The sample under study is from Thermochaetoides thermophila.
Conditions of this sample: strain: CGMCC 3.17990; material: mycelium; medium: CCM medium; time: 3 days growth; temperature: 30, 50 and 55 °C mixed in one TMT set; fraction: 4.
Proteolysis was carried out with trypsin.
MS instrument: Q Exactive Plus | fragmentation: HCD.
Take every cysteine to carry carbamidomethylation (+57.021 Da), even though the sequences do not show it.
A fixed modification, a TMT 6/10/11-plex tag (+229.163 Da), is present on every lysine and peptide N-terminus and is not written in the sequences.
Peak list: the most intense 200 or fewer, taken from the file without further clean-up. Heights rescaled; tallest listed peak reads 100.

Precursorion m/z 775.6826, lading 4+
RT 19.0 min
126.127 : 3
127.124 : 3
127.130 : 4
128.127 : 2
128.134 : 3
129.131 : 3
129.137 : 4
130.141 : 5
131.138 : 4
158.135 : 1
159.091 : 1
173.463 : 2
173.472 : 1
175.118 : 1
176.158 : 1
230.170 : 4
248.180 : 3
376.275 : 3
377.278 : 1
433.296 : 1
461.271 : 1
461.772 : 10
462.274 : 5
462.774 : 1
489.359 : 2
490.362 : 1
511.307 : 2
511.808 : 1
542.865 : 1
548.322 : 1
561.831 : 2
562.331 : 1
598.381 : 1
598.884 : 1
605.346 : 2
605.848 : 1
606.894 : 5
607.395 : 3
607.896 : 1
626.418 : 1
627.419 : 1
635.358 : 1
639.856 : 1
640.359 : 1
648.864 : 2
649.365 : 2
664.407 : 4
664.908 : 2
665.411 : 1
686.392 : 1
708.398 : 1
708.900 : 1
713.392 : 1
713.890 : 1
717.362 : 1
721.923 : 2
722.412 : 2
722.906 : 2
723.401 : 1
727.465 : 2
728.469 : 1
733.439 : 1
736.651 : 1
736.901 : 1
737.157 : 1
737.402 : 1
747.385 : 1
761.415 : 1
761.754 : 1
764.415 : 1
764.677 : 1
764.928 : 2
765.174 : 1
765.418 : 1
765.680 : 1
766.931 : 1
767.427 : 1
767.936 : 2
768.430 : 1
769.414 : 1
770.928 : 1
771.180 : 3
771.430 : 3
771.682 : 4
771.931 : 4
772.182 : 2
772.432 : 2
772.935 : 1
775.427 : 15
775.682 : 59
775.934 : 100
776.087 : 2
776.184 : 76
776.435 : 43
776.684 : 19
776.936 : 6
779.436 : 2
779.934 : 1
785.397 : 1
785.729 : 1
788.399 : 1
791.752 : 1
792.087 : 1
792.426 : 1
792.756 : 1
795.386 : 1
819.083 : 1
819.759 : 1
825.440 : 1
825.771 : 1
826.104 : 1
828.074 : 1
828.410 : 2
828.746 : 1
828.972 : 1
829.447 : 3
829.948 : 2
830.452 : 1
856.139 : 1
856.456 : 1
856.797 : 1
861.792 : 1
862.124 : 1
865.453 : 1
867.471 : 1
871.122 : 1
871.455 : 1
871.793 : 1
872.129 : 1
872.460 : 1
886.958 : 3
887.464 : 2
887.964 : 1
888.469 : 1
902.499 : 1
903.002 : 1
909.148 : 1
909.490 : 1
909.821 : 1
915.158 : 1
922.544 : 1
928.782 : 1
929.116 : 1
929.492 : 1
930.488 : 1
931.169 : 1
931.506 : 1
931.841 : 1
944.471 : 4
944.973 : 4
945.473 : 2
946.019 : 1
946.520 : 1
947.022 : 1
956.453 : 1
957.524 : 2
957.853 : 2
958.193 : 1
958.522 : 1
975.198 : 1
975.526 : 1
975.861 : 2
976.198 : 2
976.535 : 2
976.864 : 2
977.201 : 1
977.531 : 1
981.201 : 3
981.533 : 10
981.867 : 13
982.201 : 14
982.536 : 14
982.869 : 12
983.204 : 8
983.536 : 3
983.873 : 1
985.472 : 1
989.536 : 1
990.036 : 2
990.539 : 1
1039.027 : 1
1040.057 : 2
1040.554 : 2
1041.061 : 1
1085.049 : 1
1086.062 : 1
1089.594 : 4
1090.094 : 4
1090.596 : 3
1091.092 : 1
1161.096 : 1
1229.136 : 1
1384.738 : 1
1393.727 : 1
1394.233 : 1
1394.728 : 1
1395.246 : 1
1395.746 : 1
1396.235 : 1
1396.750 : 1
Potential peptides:
1. GKYDVTSSFVDDDQKTHLK, very strong
Molecular formula: C127[13C]16H227N29[15N]4O42
Theoretical neutral mass: 3098.7060 Da
Precursor error: -1.5 ppm
Matched intensity: 69%
Cleavages seen: 15 of 18
Protein match: Rho GDP-dissociation inhibitor-like protein (CTHT_0036910, G0S7N0)
Location: 196-214
Taxon: Chaetomium thermophilum
Measured neutral mass: 3098.701 Da
Stretches of unproven order: G1-D4
Peaks accounted for:
tag reporter 126.127
tag reporter 127.124
tag reporter 127.130
tag reporter 128.127
tag reporter 128.134
tag reporter 129.131
tag reporter 129.137
tag reporter 130.141
tag reporter 131.138
tag ion 230.170
y1 376.275
y1 iso1 377.278
b4(2+) 461.772
b4(2+) iso1 462.274
b4(2+) iso2 462.774
y2 489.359
y2 iso1 490.362
b5(2+) 511.307
b5(2+) iso1 511.808
y5(2+) 542.865
b6(2+) 561.831
b6(2+) iso1 562.331
y6-NH3(2+) 598.381
y6-NH3(2+) iso1 598.884
b7(2+) 605.346
b7(2+) iso1 605.848
y6(2+) 606.894
y6(2+) iso1 607.395
y6(2+) iso2 607.896
y3 626.418
y3 iso1 627.419
b8-H2O(2+) 639.856
b8-H2O(2+) iso1 640.359
b8(2+) 648.864
b8(2+) iso1 649.365
y7(2+) 664.407
y7(2+) iso1 664.908
y7(2+) iso2 665.411
b9-H2O(2+) 713.392
b9-H2O(2+) iso1 713.890
y8(2+) 721.923
y4 727.465
y4 iso1 728.469
y9-NH3(2+) 770.928
precursor-H2O(4+) 771.180
precursor-NH3(4+) 771.430
precursor-NH3(4+) iso1 771.682
b10(2+) 771.931
b10(2+) iso1 772.432
b10(2+) iso2 772.935
precursor(4+) 775.682
precursor(4+) iso1 775.934
precursor(4+) iso2 776.184
precursor(4+) iso3 776.435
y9(2+) 779.436
y9(2+) iso1 779.934
b15(3+) 791.752
b15(3+) iso1 792.087
b15(3+) iso2 792.426
b15(3+) iso3 792.756
b16(3+) 825.440
b16(3+) iso1 825.771
b16(3+) iso2 826.104
y10(2+) 828.972
b11(2+) 829.447
b11(2+) iso1 829.948
b11(2+) iso2 830.452
b17(3+) 871.122
b17(3+) iso1 871.455
b17(3+) iso2 871.793
b17(3+) iso3 872.129
b12(2+) 886.958
b12(2+) iso1 887.464
b12(2+) iso2 887.964
b12(2+) iso3 888.469
y11(2+) 902.499
y11(2+) iso1 903.002
b4 922.544
b13(2+) 944.471
b13(2+) iso1 944.973
b13(2+) iso2 945.473
y12(2+) 946.019
y12(2+) iso1 946.520
y12(2+) iso2 947.022
y13(2+) 989.536
y13(2+) iso1 990.036
y13(2+) iso2 990.539
y14(2+) 1040.057
y14(2+) iso1 1040.554
y14(2+) iso2 1041.061
y15(2+) 1089.594
y15(2+) iso1 1090.094
y15(2+) iso2 1090.596
y15(2+) iso3 1091.092
b16-NH3(2+) 1229.136